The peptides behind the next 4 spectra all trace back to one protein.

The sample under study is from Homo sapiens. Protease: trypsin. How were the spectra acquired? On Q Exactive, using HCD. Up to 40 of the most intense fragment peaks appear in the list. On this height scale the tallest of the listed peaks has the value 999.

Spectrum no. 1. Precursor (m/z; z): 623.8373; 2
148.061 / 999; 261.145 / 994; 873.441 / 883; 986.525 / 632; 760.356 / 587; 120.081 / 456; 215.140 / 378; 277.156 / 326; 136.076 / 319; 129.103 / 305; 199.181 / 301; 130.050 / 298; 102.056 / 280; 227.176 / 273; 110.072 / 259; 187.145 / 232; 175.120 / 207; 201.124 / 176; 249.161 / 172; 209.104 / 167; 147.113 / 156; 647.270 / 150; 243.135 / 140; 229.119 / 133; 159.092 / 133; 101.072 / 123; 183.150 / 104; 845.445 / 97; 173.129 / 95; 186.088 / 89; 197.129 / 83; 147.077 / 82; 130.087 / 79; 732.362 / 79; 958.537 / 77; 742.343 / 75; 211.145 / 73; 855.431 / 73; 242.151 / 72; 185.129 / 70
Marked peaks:
102.056 immonium E
130.050 y1-H2O
148.061 y1
199.181 int(IL-CO)
227.176 int(IL)
243.135 y2-H2O
261.145 y2
647.270 b5
732.362 a6
742.343 b6-H2O
760.356 b6
845.445 a7
855.431 b7-H2O
873.441 b7
986.525 b8
What it could be:
  KMEEEILLLE [0.99]

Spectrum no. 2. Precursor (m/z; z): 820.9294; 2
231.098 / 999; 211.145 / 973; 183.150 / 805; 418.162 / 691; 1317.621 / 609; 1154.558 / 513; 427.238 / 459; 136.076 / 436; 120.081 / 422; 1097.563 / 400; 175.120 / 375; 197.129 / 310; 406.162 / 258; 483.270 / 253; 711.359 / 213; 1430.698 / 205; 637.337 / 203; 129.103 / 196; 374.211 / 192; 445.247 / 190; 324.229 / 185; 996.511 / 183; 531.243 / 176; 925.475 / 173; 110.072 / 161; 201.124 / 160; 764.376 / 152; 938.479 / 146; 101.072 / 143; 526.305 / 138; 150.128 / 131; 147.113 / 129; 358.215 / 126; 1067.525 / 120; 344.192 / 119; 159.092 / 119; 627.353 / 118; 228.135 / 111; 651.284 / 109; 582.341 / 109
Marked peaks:
136.076 immonium Y
175.120 y1
183.150 a2
211.145 b2
228.135 int(NI)
324.229 b3
374.211 int(PIY)
711.359 y5
764.376 y12²⁺
938.479 y7
1067.525 y8
1154.558 y9
1317.621 y10
1430.698 y11
What it could be:
  LPIYSENIIEMYR [0.99]

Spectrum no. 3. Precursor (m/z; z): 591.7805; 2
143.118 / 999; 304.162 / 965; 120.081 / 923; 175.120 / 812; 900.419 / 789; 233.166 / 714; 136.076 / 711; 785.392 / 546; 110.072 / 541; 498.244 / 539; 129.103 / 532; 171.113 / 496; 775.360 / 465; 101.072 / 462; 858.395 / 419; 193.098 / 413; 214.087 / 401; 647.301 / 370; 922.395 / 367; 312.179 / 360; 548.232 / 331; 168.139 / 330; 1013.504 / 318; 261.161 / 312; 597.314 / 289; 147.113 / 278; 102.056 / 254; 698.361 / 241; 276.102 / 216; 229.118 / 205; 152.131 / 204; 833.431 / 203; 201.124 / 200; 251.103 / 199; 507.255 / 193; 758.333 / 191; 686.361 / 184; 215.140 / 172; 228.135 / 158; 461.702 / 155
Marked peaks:
101.072 immonium Q
102.056 immonium E
120.081 immonium F
175.120 y1
233.166 a2
261.161 b2
304.162 y2
461.702 y7²⁺
548.232 y4
647.301 y5
758.333 y6-NH3
775.360 y6
858.395 y7-CH4SO
922.395 y7
What it could be:
  IFM[Oxidation]QVEDER [0.99]

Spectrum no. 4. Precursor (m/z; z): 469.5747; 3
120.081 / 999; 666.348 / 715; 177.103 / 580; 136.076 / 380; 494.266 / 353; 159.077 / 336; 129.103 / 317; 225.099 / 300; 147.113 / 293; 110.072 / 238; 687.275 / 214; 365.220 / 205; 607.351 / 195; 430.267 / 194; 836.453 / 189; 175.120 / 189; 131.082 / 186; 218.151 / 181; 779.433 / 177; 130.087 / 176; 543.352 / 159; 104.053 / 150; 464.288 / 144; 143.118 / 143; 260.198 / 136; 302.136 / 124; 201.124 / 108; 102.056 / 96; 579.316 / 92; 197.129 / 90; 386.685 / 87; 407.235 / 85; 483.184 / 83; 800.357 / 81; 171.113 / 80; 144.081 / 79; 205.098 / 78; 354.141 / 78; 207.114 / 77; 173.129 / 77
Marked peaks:
102.056 immonium E
104.053 immonium M
110.072 immonium H
120.081 immonium F
129.103 y1-H2O
130.087 y1-NH3
147.113 y1
173.129 int(LS-CO)
177.103 a2
201.124 int(LS)
205.098 b2
225.099 int(SH)
260.198 y2
354.141 int(SHE)
407.235 y3
430.267 y4-CH4SO
483.184 int(SHEE)
494.266 y4
543.352 y5-CH4SO
607.351 y5
687.275 b6
800.357 b7
What it could be:
  GFSHEEILSM[Oxidation]LK [0.99]

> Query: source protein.
Myosin-10 (MYH10, P35580).